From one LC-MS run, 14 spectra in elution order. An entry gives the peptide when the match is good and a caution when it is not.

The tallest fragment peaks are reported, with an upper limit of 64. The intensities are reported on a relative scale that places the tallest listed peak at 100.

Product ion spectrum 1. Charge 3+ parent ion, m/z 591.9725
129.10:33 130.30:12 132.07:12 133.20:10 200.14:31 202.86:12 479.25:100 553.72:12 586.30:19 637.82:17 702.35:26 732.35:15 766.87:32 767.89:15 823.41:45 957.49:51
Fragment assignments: precursor-NH3+++ (586.30) | y12++ (637.82) | y13++ (702.35) | y14++ (766.87) | y15++ (823.41)
Ranked matches:
* KIEESTETLNSRGPGR - 0.90
Intensity explained: 31%
Stretches of unproven order: S5-R16

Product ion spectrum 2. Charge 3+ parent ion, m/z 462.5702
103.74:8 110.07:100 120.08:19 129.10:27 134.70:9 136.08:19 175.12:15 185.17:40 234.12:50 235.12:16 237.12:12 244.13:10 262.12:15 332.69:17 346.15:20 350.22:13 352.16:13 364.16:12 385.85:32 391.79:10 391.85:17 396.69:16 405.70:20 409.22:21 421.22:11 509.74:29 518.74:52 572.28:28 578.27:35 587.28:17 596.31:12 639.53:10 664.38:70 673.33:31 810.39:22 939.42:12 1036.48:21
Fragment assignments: imm. H (110.07) | imm. Y (136.08) | y1 (175.12) | a2 (185.17) | int(HP) (235.12) | int(HPE-H2O) (346.15) | b3 (350.22) | int(HPE) (364.16) | y9+++ (391.85) | y6-H2O++ (396.69) | y6++ (405.70) | y3 (409.22) | y8-H2O++ (509.74) | y8++ (518.74) | y4 (572.28) | y9-H2O++ (578.27) | y9++ (587.28) | y5 (673.33) | y6 (810.39) | y8 (1036.48)
Ranked matches:
* VIHPEHTYAYR - 0.99
Intensity explained: 62%
Stretches of unproven order: V1-I2, P4-E5, A9-Y10

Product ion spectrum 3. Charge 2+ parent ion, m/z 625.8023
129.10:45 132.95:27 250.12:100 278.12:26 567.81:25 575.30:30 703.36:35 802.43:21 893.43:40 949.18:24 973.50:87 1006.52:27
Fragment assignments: y1-H2O (129.10) | a2 (250.12) | b2 (278.12) | y5 (575.30) | y6 (703.36) | y7 (802.43) | y9 (973.50)
Ranked matches:
* NYGNVQDVDVK - 0.90
Intensity explained: 71%
Stretches of unproven order: N1-Y2, G3-N4, D7-K11

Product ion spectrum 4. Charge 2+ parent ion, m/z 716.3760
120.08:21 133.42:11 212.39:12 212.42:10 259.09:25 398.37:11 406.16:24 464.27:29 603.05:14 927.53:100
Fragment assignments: imm. F (120.08) | b2 (259.09) | b3 (406.16) | y8++ (464.27) | y8 (927.53)
Ranked matches:
* EEFVPIEEGKVR - 0.90
Intensity explained: 77%
Stretches of unproven order: P5-R12

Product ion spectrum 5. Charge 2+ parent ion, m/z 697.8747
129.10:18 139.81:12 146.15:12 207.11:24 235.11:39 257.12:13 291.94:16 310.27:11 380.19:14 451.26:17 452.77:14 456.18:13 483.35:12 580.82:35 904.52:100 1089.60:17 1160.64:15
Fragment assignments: a2 (207.11) | b2 (235.11) | int(AGQ) (257.12) | y3 (451.26) | y7++ (452.77) | y10++ (580.82) | y7 (904.52) | y9 (1089.60) | y10 (1160.64)
Ranked matches:
* SFAGQPLKDIYR - 0.90
Intensity explained: 72%
Stretches of unproven order: S1-F2, G4-Q5, P6-D9, I10-R12

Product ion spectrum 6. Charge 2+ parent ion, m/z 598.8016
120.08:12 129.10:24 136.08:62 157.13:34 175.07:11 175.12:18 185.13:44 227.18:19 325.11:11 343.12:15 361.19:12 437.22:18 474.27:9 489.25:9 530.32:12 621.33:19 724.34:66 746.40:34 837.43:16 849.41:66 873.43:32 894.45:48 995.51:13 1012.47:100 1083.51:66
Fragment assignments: imm. Y (136.08) | a2 (157.13) | y1 (175.12) | b2 (185.13) | int(LL) (227.18) | y4 (530.32) | y6 (746.40) | y7 (849.41) | y8 (1012.47) | y9 (1083.51)
Ranked matches:
* IAYCSELLER - 0.99
Intensity explained: 59%
Stretches of unproven order: S5-E6, L7-E9
Probably co-isolated: DSTGICFIGER (2+, m/z 599.28): y5 (621.33) | y6 (724.34) | y7 (837.43) | y8 (894.45)

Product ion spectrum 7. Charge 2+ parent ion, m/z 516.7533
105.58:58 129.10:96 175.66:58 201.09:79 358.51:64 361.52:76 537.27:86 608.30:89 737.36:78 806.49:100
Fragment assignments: y1-H2O (129.10) | y4 (537.27) | y5 (608.30) | y6 (737.36)
Ranked matches:
* [Gln->pyro-Glu]-QLAEAFENK - 0.90
Intensity explained: 44%
Stretches of unproven order: Q1-A3, F6-K9

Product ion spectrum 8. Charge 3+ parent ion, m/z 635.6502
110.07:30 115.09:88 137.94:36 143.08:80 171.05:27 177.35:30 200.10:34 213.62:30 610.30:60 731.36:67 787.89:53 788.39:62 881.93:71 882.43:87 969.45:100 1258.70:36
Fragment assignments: imm. H (110.07) | a2 (115.09) | b2 (143.08) | b3 (200.10) | y10++ (610.30) | y12++ (731.36) | y13++ (787.89) | y13++ 13C (788.39) | y15++ (881.93) | y15++ 13C (882.43) | y8 (969.45)
Ranked matches:
* AAGMLLEHIGYMDEARK - 0.90
Intensity explained: 82%
Stretches of unproven order: L6-E7, H8-I9, G10-K17

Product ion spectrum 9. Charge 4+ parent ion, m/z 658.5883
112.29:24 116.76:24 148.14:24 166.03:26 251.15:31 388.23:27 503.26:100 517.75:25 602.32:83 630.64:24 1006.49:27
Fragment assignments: b2 (251.15) | y3 (388.23) | y4 (503.26) | y5 (602.32) | b19-H2O++ (1006.49)
Ranked matches:
* IHIEEDAGKLLHESADGTLVDVNR - 0.60
* none of these - 0.40

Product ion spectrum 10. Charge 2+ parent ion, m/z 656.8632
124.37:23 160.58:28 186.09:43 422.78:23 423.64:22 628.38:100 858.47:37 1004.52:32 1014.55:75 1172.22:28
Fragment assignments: b2 (186.09) | y7 (858.47) | y9 (1014.55)
Ranked matches:
* NAIGVVDLIENR - 0.90
Intensity explained: 38%
Stretches of unproven order: N1-A2, G4-V5, V6-R12

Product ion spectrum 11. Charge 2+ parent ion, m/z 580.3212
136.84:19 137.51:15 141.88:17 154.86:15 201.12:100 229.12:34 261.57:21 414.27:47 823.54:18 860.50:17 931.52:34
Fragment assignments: a2 (201.12) | b2 (229.12) | y4 (414.27) | y8 (860.50) | y9 (931.52)
Ranked matches:
* DIAGEFLPGLK - 0.90
Intensity explained: 69%
Stretches of unproven order: D1-I2, G4-L7, P8-K11

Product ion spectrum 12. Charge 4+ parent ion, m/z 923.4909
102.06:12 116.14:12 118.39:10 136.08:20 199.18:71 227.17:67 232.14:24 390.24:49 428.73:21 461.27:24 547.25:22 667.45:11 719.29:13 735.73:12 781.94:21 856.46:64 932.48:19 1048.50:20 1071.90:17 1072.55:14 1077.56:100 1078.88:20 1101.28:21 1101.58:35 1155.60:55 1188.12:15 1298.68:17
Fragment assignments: imm. E (102.06) | imm. Y (136.08) | a2 (199.18) | b2 (227.17) | y2 (232.14) | b3 (390.24) | y8++ (428.73) | b4 (461.27) | y5 (547.25) | y14++ (781.94) | y8 (856.46) | b9 (932.48) | y29+++ (1077.56) | y31+++ (1155.60)
Ranked matches:
* IIYAPEGTSLKEANNIIWDHKLNTLPIVAEDGR - 0.90
Intensity explained: 72%
Stretches of unproven order: P5-S9, L10-D19, H20-L25, P26-V28, A29-D31, G32-R33

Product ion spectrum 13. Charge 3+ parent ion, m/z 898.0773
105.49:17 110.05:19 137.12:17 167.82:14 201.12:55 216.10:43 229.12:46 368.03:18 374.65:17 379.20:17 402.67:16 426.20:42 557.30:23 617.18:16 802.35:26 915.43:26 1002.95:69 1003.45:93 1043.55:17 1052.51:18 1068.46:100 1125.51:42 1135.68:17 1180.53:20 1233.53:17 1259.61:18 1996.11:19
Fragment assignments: a2 (201.12) | int(SQ) (216.10) | b2 (229.12) | y3 (379.20) | b4-H2O (426.20) | b5 (557.30) | y6 (802.35) | y7 (915.43) | y17++ (1002.95) | y17++ 13C (1003.45) | y8 (1043.55) | y18++ (1068.46) | y20-NH3++ (1180.53) | y10 (1259.61)
Ranked matches:
* DLSQIMGEDDLSETDKLYMEFGR - 0.90
Intensity explained: 71%
Stretches of unproven order: D1-L2, S3-I5, G7-E13, T14-D15, Y18-E20, F21-R23

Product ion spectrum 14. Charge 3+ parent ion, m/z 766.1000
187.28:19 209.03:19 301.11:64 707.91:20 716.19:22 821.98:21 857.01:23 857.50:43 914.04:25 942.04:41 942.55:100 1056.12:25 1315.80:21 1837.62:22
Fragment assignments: b3 (301.11) | y12++ (707.91) | y15++ (857.01) | y17++ (942.04) | y19++ (1056.12)
Ranked matches:
* ANDIGIANLVVDVKSEIEKIR - 0.90
Intensity explained: 37%
Stretches of unproven order: A1-N2, G5-I6, A7-L9, V10-R21

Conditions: Sample origin: Eubacterium maltosivorans. Recorded for this sample: material: cells; medium: basal medium with 2.5 g/L peptone and 2.5 g/L yeast extract; time: late exponential phase. Cleavage enzyme: trypsin. Instrument = Orbitrap Exploris 480; fragmentation = HCD.